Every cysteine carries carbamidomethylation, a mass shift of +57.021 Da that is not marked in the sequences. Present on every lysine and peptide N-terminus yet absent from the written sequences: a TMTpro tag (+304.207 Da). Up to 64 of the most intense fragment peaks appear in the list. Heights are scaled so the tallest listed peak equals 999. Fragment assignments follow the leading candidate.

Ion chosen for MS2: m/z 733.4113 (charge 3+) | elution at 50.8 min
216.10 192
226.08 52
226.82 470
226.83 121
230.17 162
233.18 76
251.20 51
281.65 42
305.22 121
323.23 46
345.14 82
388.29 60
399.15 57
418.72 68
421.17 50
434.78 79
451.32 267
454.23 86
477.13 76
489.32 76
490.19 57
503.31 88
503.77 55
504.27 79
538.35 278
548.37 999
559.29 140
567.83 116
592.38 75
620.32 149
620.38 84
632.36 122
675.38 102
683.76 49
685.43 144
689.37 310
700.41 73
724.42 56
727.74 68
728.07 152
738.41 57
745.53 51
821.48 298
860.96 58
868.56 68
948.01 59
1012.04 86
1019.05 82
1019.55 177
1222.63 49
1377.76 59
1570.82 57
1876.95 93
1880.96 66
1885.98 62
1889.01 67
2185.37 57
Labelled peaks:
305.22,tag ion
434.78,b2++
451.32,y1
503.31,b3++
538.35,y2
567.83,b4++
632.36,b5++
689.37,b6++
727.74,prec-NH3+++
728.07,prec-NH3+++ isotope
821.48,y4
868.56,b2
Top candidate: MKHEENPWSK
Probability correct: 99%
Modifications: only the fixed ones; Mass error: -0.7 ppm; Bond coverage: 7 of 9; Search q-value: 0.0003; Organism: Bdellovibrio bacteriovorus; Neutral mass: 2197.212 Da; Order taken from the database: M1-K2, P7-W8

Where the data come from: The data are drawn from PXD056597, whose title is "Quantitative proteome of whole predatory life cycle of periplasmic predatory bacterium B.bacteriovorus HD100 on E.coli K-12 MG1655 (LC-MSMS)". The material is from Bdellovibrio bacteriovorus HD100. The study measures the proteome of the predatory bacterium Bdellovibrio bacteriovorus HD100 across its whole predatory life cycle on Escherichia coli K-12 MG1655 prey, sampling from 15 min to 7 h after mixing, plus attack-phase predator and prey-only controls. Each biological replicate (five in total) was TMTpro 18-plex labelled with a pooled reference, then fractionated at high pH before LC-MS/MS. The sample: strain: HD100 and K-12 MG1655; material: cell pellet; genotype: wild type; medium: Ca/HEPES buffer. The digest was prepared with trypsin. MS instrument: Orbitrap Fusion Lumos.